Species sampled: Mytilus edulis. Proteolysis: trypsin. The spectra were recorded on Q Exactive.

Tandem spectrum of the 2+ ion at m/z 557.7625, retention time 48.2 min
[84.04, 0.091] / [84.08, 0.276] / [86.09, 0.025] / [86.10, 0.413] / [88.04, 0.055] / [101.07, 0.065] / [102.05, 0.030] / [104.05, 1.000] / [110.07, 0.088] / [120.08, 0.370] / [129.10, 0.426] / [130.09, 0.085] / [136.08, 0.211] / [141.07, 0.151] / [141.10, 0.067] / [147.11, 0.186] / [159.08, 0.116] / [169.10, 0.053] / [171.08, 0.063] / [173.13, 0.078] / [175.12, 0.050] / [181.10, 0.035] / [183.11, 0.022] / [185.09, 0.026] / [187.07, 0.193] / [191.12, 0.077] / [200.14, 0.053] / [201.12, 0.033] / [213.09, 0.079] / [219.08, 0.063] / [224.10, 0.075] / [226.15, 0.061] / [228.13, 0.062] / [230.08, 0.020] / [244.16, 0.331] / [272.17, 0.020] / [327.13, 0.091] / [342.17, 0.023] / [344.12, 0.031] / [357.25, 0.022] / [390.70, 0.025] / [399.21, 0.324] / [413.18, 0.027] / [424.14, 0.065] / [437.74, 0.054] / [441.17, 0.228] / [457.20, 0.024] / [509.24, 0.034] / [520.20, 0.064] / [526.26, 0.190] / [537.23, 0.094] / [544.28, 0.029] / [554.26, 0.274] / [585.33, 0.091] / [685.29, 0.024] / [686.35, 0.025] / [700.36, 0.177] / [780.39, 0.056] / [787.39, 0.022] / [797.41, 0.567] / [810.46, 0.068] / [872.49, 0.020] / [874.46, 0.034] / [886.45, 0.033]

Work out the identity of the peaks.
immonium K-NH3 (84.08), immonium L/I (86.10), immonium D (88.04), immonium M (104.05), y1-H2O (129.10), y1-NH3 (130.09), y1 (147.11), a2 (159.08), internal PD-CO (185.09), b2 (187.07), internal NL-CO (200.14), internal PD (213.09), y2-H2O (226.15), internal NL (228.13), internal DN (230.08), y2 (244.16), internal PDN (327.13), y6-NH3(2+) (342.17), internal DNN (344.12), y3 (357.25), y7-NH3(2+) (390.70), y7(2+) (399.21), internal PDNN (441.17), internal DNNL (457.20), internal PDNNL (554.26), y5 (585.33), y6 (700.36), y7-NH3 (780.39), y7 (797.41)

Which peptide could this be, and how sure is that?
{"ADMPDNNLPK": "99%"}

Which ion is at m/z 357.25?
Identity of m/z 357.25: y3 - the last 3 residues (LPK), charge 1+.

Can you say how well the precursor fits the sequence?
Since the calculated m/z is 557.7635, the error works out to -1.8 ppm.

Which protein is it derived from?
Tetraspanin (MEDL_50303, A0A8S3TW53), residues 172 to 181.